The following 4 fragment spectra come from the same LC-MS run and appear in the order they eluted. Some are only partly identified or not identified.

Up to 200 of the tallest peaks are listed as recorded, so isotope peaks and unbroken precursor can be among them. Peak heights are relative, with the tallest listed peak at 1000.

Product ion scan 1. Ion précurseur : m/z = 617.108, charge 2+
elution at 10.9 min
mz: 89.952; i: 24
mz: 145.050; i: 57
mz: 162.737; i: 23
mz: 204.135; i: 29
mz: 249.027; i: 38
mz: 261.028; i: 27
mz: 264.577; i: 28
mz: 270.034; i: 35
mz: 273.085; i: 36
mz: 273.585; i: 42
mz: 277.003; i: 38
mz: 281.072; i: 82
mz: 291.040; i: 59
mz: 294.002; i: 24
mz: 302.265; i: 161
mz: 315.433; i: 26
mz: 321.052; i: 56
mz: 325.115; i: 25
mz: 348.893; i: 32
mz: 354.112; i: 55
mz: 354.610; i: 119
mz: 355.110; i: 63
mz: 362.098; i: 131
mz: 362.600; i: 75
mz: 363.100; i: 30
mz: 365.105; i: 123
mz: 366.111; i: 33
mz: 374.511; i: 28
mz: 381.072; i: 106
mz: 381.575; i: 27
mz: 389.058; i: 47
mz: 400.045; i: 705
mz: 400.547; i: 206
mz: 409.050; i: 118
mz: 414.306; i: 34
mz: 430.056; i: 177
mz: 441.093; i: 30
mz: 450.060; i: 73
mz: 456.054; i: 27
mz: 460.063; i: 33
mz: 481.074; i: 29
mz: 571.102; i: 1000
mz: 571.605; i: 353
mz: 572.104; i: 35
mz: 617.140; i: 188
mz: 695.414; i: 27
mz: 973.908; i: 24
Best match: unassigned
Observed mass: 1232.201 Da

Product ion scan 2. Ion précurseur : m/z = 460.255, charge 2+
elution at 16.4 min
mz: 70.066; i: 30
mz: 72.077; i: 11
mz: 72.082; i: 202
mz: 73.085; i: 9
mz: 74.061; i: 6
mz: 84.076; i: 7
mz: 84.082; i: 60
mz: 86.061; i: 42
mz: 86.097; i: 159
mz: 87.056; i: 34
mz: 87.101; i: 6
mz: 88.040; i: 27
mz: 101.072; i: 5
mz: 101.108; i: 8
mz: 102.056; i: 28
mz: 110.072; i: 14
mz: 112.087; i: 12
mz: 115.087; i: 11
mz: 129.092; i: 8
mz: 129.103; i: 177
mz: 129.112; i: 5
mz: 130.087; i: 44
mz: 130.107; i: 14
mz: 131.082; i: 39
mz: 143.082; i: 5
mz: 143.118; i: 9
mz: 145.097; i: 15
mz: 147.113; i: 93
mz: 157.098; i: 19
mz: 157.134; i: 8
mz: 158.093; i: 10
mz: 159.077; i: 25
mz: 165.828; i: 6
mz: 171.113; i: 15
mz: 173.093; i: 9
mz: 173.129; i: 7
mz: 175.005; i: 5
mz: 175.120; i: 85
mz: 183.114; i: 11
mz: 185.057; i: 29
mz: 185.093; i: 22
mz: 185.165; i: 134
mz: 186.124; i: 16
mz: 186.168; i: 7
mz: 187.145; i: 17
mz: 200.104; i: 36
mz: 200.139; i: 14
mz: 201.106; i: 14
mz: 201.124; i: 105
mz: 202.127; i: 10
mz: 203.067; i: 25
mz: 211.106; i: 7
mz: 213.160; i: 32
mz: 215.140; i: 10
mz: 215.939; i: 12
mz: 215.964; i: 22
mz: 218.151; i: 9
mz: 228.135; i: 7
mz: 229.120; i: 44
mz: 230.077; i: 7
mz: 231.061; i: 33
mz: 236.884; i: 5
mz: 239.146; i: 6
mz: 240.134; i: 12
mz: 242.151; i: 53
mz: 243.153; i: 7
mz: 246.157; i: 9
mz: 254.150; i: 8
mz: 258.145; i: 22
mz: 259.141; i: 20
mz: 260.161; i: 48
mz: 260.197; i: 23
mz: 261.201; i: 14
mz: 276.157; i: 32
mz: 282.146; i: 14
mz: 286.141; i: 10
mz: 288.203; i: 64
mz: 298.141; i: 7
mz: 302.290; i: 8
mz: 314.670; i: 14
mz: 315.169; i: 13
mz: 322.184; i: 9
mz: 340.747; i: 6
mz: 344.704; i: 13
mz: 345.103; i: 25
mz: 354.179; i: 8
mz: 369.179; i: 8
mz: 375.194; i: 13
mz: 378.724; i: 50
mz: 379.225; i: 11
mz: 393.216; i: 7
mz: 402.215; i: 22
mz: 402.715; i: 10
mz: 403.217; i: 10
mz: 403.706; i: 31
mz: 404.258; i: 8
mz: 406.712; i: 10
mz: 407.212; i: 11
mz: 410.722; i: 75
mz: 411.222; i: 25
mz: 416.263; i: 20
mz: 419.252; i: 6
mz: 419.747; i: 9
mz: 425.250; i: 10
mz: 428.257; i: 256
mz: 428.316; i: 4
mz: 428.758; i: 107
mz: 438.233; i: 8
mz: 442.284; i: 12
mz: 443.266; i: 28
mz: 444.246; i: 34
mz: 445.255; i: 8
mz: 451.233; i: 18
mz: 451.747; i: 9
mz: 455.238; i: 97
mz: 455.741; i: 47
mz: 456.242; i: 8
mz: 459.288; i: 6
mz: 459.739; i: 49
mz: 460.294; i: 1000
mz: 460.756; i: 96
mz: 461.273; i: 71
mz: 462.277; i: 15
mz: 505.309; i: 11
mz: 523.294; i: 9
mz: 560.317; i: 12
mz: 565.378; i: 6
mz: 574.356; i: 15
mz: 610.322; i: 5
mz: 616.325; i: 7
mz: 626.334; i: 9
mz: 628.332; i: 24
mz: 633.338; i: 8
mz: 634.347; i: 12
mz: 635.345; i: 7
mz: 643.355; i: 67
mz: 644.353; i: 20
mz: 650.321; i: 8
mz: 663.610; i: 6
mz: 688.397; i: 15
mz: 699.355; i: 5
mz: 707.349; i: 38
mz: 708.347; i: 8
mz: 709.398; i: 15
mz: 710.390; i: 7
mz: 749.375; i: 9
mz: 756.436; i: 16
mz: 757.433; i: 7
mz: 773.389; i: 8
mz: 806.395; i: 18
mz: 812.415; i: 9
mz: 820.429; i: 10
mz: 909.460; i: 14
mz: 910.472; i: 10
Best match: VLM[Oxidation]RQEK
Probability: 65%
Other possibilities: another sequence or form [35%]
Observed mass: 918.495 Da
Explained peaks: precursor-CH4SO++ (428.257) | imm(V) (72.082) | y1-H2O (129.103) | imm(L/I) (86.097) | a2 (185.165) | precursor-CH4SO++ 13C (428.758) | y1 (147.113) | y6++ (410.722) | y5-CH4SO (643.355) | imm(K-NH3) (84.082) | y6-CH4SO++ (378.724) | y1-NH3 (130.087) | y5 (707.349) | b2 (213.160) | y2 (276.157) | imm(E) (102.056) | y6++ 13C (411.222) | y6-NH3++ (402.215) | y2-H2O (258.145) | y5-CH4SO 13C (644.353) | y6-CH4SO (756.436) | b6-CH4SO (709.398) | y1-H2O 13C (130.107) | y4 (560.317) | imm(R-NH3) (112.087) | y6-CH4SO++ 13C (379.225) | y6 (820.429) | y6-NH3++ 13C (402.715) | imm(V) 13C (73.085) | precursor-NH3++ (451.747) | b6 (773.389) | y5 13C (708.347) | y5++ (354.179) | imm(K) (101.108) | y6-CH4SO 13C (757.433) | a2 13C (186.168) | imm(L/I) 13C (87.101) | imm(Q) (101.072) | imm(R) (129.112)

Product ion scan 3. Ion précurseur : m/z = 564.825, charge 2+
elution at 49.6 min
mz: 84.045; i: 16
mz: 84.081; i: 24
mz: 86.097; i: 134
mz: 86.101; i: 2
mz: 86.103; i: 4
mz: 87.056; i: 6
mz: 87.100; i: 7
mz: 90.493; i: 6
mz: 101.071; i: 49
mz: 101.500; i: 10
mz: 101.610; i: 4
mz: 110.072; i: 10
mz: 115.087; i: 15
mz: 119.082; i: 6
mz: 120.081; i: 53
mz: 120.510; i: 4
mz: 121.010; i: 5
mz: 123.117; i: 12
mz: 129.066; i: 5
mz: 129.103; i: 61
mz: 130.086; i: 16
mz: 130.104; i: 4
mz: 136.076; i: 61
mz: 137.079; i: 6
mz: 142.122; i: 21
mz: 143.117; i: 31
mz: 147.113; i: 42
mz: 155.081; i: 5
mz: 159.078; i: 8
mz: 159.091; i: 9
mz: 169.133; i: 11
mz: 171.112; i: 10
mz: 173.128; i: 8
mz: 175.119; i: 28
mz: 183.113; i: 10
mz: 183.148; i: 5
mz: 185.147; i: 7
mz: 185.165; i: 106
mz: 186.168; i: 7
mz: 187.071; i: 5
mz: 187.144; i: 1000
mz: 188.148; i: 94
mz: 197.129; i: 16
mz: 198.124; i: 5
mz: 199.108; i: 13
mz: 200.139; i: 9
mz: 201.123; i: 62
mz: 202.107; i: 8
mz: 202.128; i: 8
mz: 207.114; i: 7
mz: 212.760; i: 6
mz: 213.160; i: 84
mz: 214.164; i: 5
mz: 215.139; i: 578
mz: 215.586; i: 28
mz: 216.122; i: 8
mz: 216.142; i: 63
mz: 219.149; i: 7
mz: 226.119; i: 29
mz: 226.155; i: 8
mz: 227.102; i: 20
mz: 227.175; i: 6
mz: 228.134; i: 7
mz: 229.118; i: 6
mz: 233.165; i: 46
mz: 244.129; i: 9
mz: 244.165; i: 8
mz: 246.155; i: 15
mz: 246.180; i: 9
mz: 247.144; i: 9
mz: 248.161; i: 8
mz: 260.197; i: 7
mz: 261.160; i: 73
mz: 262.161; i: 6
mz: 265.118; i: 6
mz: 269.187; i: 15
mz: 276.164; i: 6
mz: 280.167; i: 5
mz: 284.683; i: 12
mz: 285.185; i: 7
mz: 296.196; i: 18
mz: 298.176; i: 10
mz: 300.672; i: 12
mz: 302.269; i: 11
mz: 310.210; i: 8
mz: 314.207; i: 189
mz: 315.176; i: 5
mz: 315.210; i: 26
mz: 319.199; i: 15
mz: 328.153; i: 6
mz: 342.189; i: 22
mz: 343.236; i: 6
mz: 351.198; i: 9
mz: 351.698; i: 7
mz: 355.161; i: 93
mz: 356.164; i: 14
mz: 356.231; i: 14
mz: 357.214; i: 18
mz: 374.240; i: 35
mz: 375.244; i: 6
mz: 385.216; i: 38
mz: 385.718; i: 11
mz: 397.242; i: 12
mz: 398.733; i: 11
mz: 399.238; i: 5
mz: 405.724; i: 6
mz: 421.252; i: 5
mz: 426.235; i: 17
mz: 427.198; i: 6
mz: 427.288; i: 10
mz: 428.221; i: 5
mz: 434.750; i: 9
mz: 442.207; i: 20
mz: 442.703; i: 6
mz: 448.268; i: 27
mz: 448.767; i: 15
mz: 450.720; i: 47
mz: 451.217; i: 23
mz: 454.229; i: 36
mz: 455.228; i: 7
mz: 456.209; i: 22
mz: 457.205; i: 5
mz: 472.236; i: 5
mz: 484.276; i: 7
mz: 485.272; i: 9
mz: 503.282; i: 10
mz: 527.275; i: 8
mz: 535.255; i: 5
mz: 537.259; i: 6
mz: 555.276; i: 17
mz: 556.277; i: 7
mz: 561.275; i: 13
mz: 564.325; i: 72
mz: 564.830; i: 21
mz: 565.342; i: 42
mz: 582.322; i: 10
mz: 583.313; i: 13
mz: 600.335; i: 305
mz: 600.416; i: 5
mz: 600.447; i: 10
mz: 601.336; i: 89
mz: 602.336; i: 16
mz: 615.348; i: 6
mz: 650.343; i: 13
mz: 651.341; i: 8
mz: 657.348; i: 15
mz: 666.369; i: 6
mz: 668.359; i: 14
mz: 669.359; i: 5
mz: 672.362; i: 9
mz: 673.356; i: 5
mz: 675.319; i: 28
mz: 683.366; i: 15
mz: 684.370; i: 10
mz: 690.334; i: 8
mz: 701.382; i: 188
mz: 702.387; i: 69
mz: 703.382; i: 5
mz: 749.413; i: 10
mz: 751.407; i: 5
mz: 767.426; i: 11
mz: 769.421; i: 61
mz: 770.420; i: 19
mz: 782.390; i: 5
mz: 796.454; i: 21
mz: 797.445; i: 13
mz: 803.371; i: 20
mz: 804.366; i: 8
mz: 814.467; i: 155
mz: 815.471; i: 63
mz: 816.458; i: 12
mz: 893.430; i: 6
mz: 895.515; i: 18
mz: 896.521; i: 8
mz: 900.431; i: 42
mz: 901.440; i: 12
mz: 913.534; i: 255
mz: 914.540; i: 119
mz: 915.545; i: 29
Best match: LFVPGGNTPVK
Probability: 25%
Other possibilities: another sequence or form [75%]
Observed mass: 1127.635 Da
Explained peaks: imm(L/I) (86.097) | b2 (261.160) | y1-H2O (129.103) | y8 (769.421) | imm(F) (120.081) | a2 (233.165) | y1 (147.113) | y8++ (385.216) | imm(K-NH3) (84.081) | y8 13C (770.420) | y9-NH3++ (426.235) | y1-NH3 (130.086) | y8++ 13C (385.718) | y9++ (434.750) | y2 (246.180) | y7 (672.362) | y3 (343.236) | b2 13C (262.161) | y6 (615.348) | imm(N) (87.056) | y8-H2O (751.407) | y1-H2O 13C (130.104)
Probably co-isolated: TIVLTPEQVK [z=2] - b2 (215.139) | b3 (314.207) | y3 (374.240) | b4 (427.288) | y4 (503.282) | y5 (600.335) | y6 (701.382) | y7 (814.467) | y8 (913.534)

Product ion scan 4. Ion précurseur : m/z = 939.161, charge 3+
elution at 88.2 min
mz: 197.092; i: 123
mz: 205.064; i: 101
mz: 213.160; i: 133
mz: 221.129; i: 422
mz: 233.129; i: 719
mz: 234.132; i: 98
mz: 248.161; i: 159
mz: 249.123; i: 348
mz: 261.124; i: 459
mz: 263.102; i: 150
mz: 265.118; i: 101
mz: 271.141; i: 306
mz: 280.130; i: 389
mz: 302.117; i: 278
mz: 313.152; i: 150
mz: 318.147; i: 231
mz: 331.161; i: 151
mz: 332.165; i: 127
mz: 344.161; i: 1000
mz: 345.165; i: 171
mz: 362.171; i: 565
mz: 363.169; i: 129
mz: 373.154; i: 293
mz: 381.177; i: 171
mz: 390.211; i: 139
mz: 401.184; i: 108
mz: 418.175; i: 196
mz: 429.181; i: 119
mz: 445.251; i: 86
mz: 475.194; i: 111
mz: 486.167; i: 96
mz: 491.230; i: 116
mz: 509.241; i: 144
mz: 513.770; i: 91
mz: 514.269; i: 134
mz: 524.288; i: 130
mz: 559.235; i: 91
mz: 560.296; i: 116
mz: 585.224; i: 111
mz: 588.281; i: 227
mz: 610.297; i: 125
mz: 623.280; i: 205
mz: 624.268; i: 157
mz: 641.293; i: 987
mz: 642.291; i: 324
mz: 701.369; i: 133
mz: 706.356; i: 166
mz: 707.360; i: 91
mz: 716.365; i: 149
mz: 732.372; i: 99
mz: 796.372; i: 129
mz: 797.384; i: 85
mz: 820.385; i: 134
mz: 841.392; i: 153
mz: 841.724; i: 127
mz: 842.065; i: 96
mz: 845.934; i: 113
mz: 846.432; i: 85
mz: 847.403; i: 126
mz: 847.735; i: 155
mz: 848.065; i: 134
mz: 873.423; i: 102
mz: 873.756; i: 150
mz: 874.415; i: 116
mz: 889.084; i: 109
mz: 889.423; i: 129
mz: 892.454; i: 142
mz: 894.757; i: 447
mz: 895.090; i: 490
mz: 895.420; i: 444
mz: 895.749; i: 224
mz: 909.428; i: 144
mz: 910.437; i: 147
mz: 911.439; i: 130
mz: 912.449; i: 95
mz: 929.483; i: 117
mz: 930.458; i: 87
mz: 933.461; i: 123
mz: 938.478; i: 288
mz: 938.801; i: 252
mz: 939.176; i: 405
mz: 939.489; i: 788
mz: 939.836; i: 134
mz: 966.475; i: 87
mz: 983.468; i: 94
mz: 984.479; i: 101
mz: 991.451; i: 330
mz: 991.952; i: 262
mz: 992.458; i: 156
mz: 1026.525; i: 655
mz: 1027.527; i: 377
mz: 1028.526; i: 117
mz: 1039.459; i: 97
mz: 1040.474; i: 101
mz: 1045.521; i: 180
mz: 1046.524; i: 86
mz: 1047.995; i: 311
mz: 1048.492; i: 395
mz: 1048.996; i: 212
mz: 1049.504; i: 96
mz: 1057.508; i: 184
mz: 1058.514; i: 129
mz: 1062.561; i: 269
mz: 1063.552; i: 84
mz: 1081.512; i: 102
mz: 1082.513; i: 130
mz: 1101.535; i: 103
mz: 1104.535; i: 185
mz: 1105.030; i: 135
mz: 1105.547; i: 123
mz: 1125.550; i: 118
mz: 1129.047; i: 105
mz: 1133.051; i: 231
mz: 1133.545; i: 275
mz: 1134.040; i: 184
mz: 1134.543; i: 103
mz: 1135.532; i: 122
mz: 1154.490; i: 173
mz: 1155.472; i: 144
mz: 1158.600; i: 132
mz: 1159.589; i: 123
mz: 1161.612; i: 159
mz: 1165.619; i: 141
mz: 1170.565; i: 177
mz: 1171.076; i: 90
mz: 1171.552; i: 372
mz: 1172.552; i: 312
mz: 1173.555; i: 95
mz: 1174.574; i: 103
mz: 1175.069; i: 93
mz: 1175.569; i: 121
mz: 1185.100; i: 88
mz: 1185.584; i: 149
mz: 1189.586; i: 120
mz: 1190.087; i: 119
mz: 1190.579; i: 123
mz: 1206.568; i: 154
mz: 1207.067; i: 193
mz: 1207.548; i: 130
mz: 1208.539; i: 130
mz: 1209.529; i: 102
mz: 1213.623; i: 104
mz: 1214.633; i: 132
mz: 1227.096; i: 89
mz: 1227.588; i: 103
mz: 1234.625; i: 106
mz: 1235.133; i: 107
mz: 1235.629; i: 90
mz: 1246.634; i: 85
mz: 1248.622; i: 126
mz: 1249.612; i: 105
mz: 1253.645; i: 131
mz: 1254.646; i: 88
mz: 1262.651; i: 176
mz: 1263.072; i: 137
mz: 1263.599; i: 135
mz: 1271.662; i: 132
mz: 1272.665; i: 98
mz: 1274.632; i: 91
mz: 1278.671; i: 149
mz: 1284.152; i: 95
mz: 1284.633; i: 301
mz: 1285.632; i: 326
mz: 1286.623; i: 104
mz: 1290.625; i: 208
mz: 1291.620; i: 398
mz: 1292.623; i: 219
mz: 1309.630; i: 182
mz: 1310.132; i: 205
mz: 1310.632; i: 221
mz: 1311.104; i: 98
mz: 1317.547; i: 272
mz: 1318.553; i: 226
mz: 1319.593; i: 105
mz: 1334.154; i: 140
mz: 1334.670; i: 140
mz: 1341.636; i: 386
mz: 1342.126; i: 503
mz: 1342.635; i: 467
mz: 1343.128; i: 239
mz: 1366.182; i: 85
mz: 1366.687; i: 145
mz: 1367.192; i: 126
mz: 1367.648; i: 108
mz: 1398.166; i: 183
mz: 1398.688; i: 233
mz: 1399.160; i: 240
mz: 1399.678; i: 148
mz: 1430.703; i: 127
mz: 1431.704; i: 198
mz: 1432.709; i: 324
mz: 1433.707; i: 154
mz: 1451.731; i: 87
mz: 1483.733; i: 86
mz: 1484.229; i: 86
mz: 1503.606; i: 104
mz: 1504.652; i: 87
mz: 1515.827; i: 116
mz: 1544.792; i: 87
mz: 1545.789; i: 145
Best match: none found
Observed mass: 2814.461 Da

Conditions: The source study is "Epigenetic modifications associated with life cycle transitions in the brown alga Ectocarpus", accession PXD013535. Origin (species): Ectocarpus siliculosus. Conditions of this sample: strain: Ec32; material: histones from isolated nuclei; extract: acid-extracted histones, SDS-PAGE gel band, protease digest. Protease used: trypsin. Mass spectrometer: Q Exactive HF-X. Fragmentation method: HCD.